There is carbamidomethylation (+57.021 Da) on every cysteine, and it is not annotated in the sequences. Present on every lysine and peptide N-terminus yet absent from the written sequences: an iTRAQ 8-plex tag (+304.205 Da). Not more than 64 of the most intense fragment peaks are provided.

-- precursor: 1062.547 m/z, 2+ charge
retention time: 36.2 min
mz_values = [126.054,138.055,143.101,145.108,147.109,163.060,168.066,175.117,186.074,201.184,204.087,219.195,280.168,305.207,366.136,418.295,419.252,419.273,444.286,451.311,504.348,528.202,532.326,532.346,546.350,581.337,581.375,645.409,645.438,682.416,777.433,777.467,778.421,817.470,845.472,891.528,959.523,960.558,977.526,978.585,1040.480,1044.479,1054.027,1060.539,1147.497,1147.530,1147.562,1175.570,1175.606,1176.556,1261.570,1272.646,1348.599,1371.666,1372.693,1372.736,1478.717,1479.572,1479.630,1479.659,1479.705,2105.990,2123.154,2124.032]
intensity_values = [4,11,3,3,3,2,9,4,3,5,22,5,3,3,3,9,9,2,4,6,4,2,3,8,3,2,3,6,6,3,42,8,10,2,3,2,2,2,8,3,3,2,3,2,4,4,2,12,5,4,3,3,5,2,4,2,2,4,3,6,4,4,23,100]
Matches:
#1 NLIMSNPQMQELMDR (confidence 0.90)
Modified residues: only the fixed ones
Monoisotopic mass: 2123.0480 Da
Bond coverage: 7 of 14
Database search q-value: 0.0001
Precursor neutral mass: 2123.079 Da
Fragment assignments: {"b1": 419.25, "b6": 977.53, "b2": 532.35, "y11": 1348.60, "a2": 504.35, "y1": 175.12, "y9": 1147.53, "y12": 1479.63, "b5-H2O": 845.47, "parent-NH3²⁺": 1054.03, "y10": 1261.57, "b6-H2O": 959.52}

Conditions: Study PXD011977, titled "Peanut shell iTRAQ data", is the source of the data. Sample from Arachis hypogaea. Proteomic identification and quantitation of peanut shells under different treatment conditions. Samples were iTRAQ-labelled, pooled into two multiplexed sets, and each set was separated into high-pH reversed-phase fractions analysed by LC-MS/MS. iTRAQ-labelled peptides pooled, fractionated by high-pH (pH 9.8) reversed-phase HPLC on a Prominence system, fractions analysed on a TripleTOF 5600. Proteins were subjected to digestion with trypsin. Instrument used: TripleTOF 5600.